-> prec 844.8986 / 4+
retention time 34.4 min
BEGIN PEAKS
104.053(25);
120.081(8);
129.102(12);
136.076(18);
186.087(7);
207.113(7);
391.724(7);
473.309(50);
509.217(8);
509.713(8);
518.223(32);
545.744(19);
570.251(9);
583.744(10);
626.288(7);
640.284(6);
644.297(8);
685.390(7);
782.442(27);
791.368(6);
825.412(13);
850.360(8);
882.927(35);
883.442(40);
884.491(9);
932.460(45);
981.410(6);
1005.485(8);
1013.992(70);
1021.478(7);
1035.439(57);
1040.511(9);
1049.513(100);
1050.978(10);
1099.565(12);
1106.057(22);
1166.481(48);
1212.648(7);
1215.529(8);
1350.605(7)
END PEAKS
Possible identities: {"ANSKGGEFEDMIAYVDENGHLTDTPPDPTKK": "almost certain"}
Mods: none; Molecular formula: C145H222N38O53S; Share of listed intensity explained: 85%; From protein: Cold-shock protein DNA-binding protein (Celly_2812, F0RB52); Residues: 33-63; Measured neutral mass: 3375.565 Da
Peak assignments:
473.309: y4
685.390: y6
782.442: y7
391.724: y7++
1099.565: y10
1212.648: y11
825.412: y15++
882.927: y16++
932.460: y17++
1013.992: y18++
1049.513: y19++
1106.057: y20++
186.087: b2
644.297: b7
791.368: b8
1035.439: b10
518.223: b10++
1166.481: b11
583.744: b11++
640.284: b12++
1350.605: b13
129.102: y1-H2O
1005.485: y18-NH3++
1040.511: y19-H2O++
626.288: b7-H2O
509.217: b10-H2O++
509.713: b10-NH3++
104.053: Imm-M
120.081: Imm-F
136.076: Imm-Y

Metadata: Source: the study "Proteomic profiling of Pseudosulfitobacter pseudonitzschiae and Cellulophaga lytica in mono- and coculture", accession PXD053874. The study's record names Cellulophaga lytica and Pseudosulfitobacter pseudonitzschiae. Sample conditions: material: cells from agar colonies; medium: RMAR agar (1.2% agar). Enzyme used for proteolysis: trypsin. The peptide ions were fragmented by HCD; the mass spectrometer was Orbitrap Exploris 480.